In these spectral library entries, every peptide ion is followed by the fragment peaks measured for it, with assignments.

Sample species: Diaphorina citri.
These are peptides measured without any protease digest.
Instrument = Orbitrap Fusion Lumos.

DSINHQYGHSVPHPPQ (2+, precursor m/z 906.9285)
1776.768 5
1775.844 45
1774.857 5
1599.798 4
1473.641 8
1472.669 16 b13
1455.669 4
1445.693 3
1444.670 5 a13
1434.719 4
1396.682 5
1258.644 5
1246.606 3 y11
1239.580 5
1238.554 12 b11
1229.592 4 y11-NH3
1220.538 10 b11-H2O
1210.563 3 a11
1139.488 6 b10
1121.476 6 b10-H2O
1118.541 8 y10
1055.596 11
1053.491 3
1052.450 5 b9
1024.460 4 a9
955.464 4 y9
915.404 3 b8
898.426 9 precursor-NH3++
890.419 4
889.441 8
888.440 3
858.377 6 b7
842.439 3
841.485 3
778.372 3
761.399 4 y7
736.835 5 b13++
704.381 3
695.313 10 b6
692.337 4 y12++
670.399 3
610.779 3 b11-H2O++
599.350 3
584.282 5
575.294 11 y5
567.256 6 b5
539.260 4 a5
341.182 100 y3
324.156 3 y3-NH3
244.129 27 y2
235.119 3 PH internal
226.118 3 y2-H2O
207.124 6 PH-CO internal
204.087 20
195.112 3 PP internal
186.076 15
175.119 5
168.065 4
147.076 3 y1
144.066 9
138.055 8
129.102 7
126.055 19
110.072 6 immonium H
Probability: 0.99

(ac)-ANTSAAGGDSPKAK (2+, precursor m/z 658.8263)
1112.576 49
1111.574 8
1101.553 10
1089.551 16 y12
1083.539 8
1014.524 9
988.505 63 y11
936.525 8
909.502 24
908.494 9
901.473 72 y10
830.435 92 y9
759.399 88 y8
733.441 14
702.365 16
701.454 8
649.819 14 precursor-H2O++
641.311 12
640.370 13
613.283 11
593.299 7 y13-H2O++
572.377 9
559.351 8
530.330 32 y5
487.215 8 b5
469.203 48 b5-H2O
451.182 7
443.297 32 y4
432.282 7
430.228 8
416.173 8 b4
398.165 51 b4-H2O
397.210 9
380.156 34
333.214 9
329.145 34 b3
326.173 9
314.173 7
311.135 28 b3-H2O
301.151 14 a3
285.119 9
283.139 13
258.144 8
244.165 8
240.134 13
230.149 16
228.097 35 b2
227.101 10
226.155 25 PK internal
218.150 12 y2
217.118 34
216.097 12 NT internal
204.086 68
200.140 8 y2-H2O
188.103 10 NT-CO internal
186.076 67
171.076 11
168.065 19
147.112 9 y1
144.065 51
138.055 48
129.102 66 y1-H2O
126.055 100
114.055 19 b1
Probability: 0.99

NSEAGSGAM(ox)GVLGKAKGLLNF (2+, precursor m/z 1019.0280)
1635.874 28 y17
1578.842 17 y16
1571.895 17 y17-CH4SO
1491.846 26 y15
1474.755 17 b16
1363.796 36 y13
1299.793 32
1216.740 55 y12
1199.713 19 y12-NH3
1090.512 19
1060.650 88 y10
1043.630 31 y10-NH3
1010.521 53 precursor-NH3++
1010.007 43 precursor-H2O++
1001.523 26
987.029 100 precursor-CH4SO++
979.004 25
978.521 35
977.405 24 b11
947.572 91 y9
945.487 24
937.623 19
936.489 31 b20++
930.544 27 y9-NH3
853.970 24 y18++
821.964 17 y18-CH4SO++
818.444 21 y17++
786.447 19 y17-CH4SO++
782.505 19
781.535 28
762.455 49 y7
746.422 17 y15++
691.418 52 y6
668.444 47
657.253 18 b8-NH3
546.218 17 b6
528.211 17 b6-H2O
402.161 27 b4
385.139 18 b4-NH3
384.147 32 b4-H2O
364.188 25
331.125 70 b3
313.114 28 b3-H2O
280.128 31 y2
259.093 17
241.083 40
228.135 25 LN internal
226.119 22
213.087 19
204.087 64
202.083 86 b2
186.075 38
184.073 21 b2-H2O
174.087 18 a2
169.098 22
144.066 26
138.055 31
136.076 28
129.102 91
126.055 66
120.081 20 immonium F
116.071 34
110.072 34
102.055 34 immonium E
Probability: 0.99

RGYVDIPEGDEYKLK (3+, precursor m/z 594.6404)
1078.541 20 y9
1031.555 4
981.488 13 y8
963.472 4 y8-H2O
932.482 15
931.484 4
914.430 2
875.468 4
852.445 18 y7
835.390 2
819.349 4
795.427 2 y6
792.387 2
760.440 4
759.441 2
706.362 4
704.372 39 b6
691.253 2 PEGDEY internal
689.405 4
688.412 2
680.398 4 y5
676.383 3
630.331 2
591.288 100 b5
590.333 6
589.331 5
577.330 2
574.260 2 b5-NH3
567.363 2
551.356 4 y4
539.774 30 y9++
530.768 3 y9-H2O++
530.303 2
528.195 2 PEGDE internal
521.762 3
519.309 3
476.261 5 b4
439.273 2
399.150 5 PEGD internal
397.250 2
388.291 2 y3
377.192 3 b3
343.161 2
332.194 2
325.185 2
315.168 2
302.097 2 EGD internal
292.165 2 YK internal
284.125 2 PEG internal
272.124 3
260.196 3 y2
256.165 2
240.133 2
227.102 9 PE internal
211.144 2 IP internal
201.123 2
199.107 7 PE-CO internal
157.097 5
147.113 4 y1
136.076 4 immonium Y
130.086 2 y1-NH3
129.102 19 y1-H2O
120.080 2
110.071 4
Probability: 0.99